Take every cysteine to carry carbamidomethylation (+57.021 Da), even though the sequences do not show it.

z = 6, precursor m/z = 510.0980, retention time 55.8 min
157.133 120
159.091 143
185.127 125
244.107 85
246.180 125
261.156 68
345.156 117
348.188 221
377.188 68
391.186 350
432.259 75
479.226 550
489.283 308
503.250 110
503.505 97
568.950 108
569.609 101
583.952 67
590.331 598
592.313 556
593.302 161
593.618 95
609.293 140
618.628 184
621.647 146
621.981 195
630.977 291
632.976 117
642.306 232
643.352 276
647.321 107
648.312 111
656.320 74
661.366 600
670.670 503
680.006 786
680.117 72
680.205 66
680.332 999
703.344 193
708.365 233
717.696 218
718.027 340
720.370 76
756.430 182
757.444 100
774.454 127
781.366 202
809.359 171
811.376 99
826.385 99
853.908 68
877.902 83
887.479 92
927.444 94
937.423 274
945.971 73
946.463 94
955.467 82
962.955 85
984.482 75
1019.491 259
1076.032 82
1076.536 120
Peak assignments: 157.133 (a2+), 159.091 (W immonium), 185.127 (b2+), 246.180 (y2+), 345.156 (internal TGW), 432.259 (y3+), 489.283 (y4+), 568.950 (b15+++), 590.331 (y5+), 630.977 (b16+++), 643.352 (y6-H2O+), 661.366 (y6+), 680.006 (b17+++), 717.696 (b18+++), 718.027 (b18+++ M+1), 756.430 (y7-H2O+), 774.454 (y7+), 887.479 (y8-H2O+), 945.971 (b16++), 1019.491 (b17++), 1076.032 (b18++), 1076.536 (b18++ M+1)
Possible identities:
1) IAVGIHHAHHHYHHGWFIMIATGWVK	good, 90%
Chemical formula: C146H203N43O29S
Theoretical neutral mass: 3054.5453 Da
Intensity explained: 41%
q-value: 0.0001
From protein: Trimeric intracellular cation channel type A (Tmem38a, Q3TMP8)
Protein positions: 130-155
Protein's organism: Mus musculus
Neutral mass: 3054.544 Da
Residues the ladder does not order: I1-A2, V3-G15, V25-K26

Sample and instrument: The material is from Mus musculus. Sample conditions: material: tibialis anterior muscle (pooled); extract: diGly (K-ε-GG) ubiquitin remnant peptide enrichment. The protease here was trypsin. Spectra from Orbitrap Fusion Lumos, fragmentation method HCD.